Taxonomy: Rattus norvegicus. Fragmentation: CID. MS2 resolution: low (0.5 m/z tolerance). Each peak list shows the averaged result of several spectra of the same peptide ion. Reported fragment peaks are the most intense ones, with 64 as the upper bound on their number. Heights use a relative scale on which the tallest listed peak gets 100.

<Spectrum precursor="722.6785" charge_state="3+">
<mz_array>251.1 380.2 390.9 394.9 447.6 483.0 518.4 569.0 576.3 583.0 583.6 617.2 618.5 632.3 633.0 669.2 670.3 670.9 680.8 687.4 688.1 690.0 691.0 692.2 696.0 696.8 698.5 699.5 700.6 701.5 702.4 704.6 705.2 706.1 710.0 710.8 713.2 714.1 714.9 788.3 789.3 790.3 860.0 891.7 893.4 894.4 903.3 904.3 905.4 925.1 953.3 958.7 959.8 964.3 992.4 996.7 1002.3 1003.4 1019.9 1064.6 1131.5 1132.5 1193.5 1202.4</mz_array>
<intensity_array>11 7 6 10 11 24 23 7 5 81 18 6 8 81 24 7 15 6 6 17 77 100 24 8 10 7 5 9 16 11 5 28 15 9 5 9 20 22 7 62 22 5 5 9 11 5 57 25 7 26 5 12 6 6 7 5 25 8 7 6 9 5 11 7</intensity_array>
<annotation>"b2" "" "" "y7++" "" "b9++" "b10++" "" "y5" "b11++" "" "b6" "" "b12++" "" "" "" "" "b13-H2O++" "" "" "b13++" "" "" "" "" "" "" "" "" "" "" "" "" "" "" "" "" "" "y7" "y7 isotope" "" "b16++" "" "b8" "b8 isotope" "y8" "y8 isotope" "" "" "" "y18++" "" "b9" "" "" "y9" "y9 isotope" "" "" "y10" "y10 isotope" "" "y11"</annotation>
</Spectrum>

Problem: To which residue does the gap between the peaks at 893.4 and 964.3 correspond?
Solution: They sit 70.9 apart, and that matches alanine (A) (residue mass 71.0).

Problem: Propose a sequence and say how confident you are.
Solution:
- HLATGHYLAAEVDPDQDASR - 99%